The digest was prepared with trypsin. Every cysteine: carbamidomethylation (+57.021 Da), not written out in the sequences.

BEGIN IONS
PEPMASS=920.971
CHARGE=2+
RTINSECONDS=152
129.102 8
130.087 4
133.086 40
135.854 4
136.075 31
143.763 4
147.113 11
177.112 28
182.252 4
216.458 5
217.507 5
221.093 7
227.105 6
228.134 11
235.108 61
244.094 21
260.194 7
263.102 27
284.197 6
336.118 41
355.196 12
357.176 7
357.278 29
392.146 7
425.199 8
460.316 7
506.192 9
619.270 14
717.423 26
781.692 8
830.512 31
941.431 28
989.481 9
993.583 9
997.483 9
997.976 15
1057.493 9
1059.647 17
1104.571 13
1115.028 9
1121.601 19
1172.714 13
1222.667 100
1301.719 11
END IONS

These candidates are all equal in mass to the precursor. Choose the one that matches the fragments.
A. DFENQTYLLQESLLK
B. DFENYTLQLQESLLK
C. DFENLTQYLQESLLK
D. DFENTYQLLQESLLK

DFENLTQYLQESLLK, labeled C. The number of matched b and y ions is 8 for A, 8 for B, 11 for C and 8 for D.

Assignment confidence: confident
Fragment assignments:
| m/z | ion |
|---|---|
| 129.102 | y1-18 |
| 130.087 | y1-17 |
| 136.075 | Imm-Y |
| 147.113 | y1 |
| 228.134 | int. NL |
| 235.108 | a2 |
| 244.094 | int. EN |
| 260.194 | y2 |
| 263.102 | b2 |
| 357.176 | int. ENL |
| 392.146 | b3 |
| 460.316 | y4 |
| 506.192 | b4 |
| 619.270 | b5 |
| 717.423 | y6 |
| 830.512 | y7 |
| 1121.601 | y9 |
| 1222.667 | y10 |